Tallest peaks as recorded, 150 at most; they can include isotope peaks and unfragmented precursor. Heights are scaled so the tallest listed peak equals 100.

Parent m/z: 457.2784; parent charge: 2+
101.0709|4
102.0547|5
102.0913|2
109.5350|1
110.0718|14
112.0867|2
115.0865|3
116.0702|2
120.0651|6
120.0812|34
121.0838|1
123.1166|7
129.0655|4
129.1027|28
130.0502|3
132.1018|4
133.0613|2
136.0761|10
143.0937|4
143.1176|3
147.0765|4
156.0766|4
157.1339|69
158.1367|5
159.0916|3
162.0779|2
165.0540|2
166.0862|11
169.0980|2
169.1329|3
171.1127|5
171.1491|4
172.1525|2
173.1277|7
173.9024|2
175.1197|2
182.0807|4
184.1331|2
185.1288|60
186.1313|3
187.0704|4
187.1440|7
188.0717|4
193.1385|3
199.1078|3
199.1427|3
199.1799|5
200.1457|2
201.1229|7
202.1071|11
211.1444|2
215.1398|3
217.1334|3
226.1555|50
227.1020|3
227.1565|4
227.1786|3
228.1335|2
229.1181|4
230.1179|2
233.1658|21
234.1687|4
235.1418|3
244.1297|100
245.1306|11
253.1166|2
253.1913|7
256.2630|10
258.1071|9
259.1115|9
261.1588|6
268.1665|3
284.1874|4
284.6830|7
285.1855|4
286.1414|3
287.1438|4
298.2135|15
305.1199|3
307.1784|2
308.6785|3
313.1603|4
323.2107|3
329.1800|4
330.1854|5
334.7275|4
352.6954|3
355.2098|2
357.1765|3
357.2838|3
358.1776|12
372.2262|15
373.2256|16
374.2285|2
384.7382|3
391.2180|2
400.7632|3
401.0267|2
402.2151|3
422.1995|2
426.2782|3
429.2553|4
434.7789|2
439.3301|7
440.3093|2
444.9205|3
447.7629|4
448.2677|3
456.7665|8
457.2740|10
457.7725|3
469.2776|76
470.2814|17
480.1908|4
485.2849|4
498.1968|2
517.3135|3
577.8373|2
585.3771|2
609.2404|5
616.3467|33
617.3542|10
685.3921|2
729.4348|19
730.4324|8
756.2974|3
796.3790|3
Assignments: 147.0765 [y1] | 244.1297 [y2] | 372.2262 [y3] | 469.2776 [y4] | 235.1418 [y4++] | 616.3467 [y5] | 308.6785 [y5++] | 729.4348 [y6] | 185.1288 [b2] | 298.2135 [b3] | 129.0655 [y1-H2O] | 130.0502 [y1-NH3] | 227.1020 [y2-NH3] | 157.1339 [a2] | 217.1334 [int. FP-CO] | 226.1555 [int. PK] | 233.1658 [int. LF-CO] | 245.1306 [int. FP] | 261.1588 [int. LF] | 323.2107 [int. PKP] | 373.2256 [int. FPK] | 101.0709 [Q immonium] | 120.0812 [F immonium] | 121.0838 [F immonium isotope] | 158.1367 [a2 isotope] | 186.1313 [b2 isotope] | 227.1565 [int. PK isotope] | 234.1687 [int. LF-CO isotope] | 374.2285 [int. FPK isotope] | 470.2814 [y4 isotope] | 617.3542 [y5 isotope] | 730.4324 [y6 isotope]
Best match: ALLFPKPQ
Match confidence: very high, 99%
PTMs: none | Formula: C45H72N10O10 | Calculated monoisotopic mass: 912.5433 Da | Error: -1.1 ppm | Matched intensity: 60% | From protein: Cylicin-2 (CYLC2, Q14093) | Position in protein: 34-41 | Species: Homo sapiens | Measured neutral mass: 912.542 Da | Cleavage: one end was not made by the enzyme | Stretches of unproven order: A1-L2

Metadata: The sample originates from Homo sapiens. The sample: material: sperm; extract: acid-extracted protamines, gel bands of protamine 1 and 2. The proteins underwent chymotrypsin digestion. MS instrument: Orbitrap Fusion Lumos.